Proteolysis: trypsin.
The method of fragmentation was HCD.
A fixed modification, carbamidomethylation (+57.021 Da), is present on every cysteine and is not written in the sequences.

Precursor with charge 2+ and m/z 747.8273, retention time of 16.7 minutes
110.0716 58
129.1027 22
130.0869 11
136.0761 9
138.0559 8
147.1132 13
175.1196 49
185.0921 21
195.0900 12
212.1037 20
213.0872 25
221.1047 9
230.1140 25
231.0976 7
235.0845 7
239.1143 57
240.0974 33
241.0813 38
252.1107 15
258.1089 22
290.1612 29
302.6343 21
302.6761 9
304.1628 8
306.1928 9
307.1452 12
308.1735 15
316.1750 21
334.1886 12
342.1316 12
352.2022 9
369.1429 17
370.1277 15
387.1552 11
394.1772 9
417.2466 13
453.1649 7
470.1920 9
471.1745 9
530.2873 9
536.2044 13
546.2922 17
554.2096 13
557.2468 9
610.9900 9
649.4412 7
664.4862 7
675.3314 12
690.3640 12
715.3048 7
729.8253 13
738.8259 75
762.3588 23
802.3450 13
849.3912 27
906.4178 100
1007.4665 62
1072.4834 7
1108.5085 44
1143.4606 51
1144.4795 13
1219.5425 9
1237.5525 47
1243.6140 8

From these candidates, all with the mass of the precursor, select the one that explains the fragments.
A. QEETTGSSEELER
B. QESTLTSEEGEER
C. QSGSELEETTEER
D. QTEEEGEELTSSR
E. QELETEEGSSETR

Answer: A

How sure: probable, 90%
Ion assignments: 906.4178 is y8+, 738.8259 is p-H2O++, 1007.4665 is y9+, 175.1196 is y1+, 1237.5525 is y11+, 1108.5085 is y10+, 241.0813 is b2-NH3+, 240.0974 is b2-H2O+, 849.3912 is y7+, 230.1140 is a2+, 213.0872 is internal ET-H2O, 762.3588 is y6+, 258.1089 is b2+, 369.1429 is b3-H2O+, 546.2922 is y4+, 370.1277 is b3-NH3+, 417.2466 is y3+, 675.3314 is y5+, 387.1552 is b3+, 470.1920 is b4-H2O+, 1219.5425 is y11-H2O+, 471.1745 is b4-NH3+, 304.1628 is y2+, 231.0976 is internal ET